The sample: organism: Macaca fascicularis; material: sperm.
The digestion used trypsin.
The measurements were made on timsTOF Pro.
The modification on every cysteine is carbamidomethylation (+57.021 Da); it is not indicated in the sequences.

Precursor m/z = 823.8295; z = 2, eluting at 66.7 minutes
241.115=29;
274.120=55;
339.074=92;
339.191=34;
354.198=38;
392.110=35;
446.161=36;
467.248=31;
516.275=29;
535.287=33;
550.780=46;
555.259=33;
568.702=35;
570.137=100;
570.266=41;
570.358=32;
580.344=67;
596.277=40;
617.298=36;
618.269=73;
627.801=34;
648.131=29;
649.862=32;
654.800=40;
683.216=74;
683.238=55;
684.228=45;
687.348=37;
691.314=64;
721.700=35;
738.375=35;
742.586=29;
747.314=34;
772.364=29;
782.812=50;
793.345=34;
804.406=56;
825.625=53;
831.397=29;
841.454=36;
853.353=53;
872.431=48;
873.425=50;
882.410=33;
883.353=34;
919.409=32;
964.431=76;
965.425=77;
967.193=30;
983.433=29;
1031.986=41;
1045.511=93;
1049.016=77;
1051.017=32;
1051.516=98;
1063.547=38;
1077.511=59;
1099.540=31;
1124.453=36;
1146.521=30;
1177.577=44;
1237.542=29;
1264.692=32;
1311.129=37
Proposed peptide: LDGLYECILCACC
Reliability: 0.80
Not ruled out: none of these, probability 0.20
Precursor neutral mass: 1645.644 Da
Annotated peaks: 339.074 -> y2, 570.137 -> y4, 683.216 -> y5, 691.314 -> b6, 964.431 -> b8, 1077.511 -> b9, 1237.542 -> b10